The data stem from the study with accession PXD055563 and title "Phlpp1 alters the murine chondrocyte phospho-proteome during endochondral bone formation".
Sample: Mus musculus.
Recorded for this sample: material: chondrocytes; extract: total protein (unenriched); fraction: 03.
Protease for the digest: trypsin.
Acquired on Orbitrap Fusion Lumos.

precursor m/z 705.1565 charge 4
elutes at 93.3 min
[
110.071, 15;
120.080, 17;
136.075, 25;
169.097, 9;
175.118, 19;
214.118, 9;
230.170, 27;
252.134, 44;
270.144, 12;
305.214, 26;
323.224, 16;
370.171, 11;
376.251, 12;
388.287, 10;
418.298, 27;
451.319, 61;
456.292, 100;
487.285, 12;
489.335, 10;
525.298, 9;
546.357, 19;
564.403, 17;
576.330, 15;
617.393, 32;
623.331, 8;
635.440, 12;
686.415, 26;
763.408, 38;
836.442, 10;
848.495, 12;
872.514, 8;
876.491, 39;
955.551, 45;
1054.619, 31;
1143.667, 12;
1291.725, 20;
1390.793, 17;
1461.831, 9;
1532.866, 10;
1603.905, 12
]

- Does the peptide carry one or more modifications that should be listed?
  Yes. What should be reported: a TMTpro tag on the N-terminus and a TMTpro tag on K20.

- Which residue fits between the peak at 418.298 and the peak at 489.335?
  Subtraction gives 71.037, which matches the residue mass of alanine (A) (71.037).

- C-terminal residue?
  Residue: arginine (R).

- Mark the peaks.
  175.118 = y1 +R, 456.292 = y4 +PLA, 1291.725 = y10, 1390.793 = y11 +V, 1461.831 = y12 +A, 1532.866 = y13 +A, 1603.905 = y14 +A, 418.298 = b1 +[TMTpro]-L, 489.335 = b2 +A, 546.357 = b3 +G, 617.393 = b4 +A, 872.514 = b7 +SPA, 1143.667 = b10 +TVA, 686.415 = b5-18, 955.551 = b8-18, 1054.619 = b9-18, 169.097 = internal PA, 214.118 = internal AAA, 252.134 = internal PAT-18, 270.144 = internal PAT, 305.214 = tag ion

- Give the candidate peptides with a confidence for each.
  [TMTpro]-LAGASPATVAAAAAVGSGSK[TMTpro]DPLAR 99%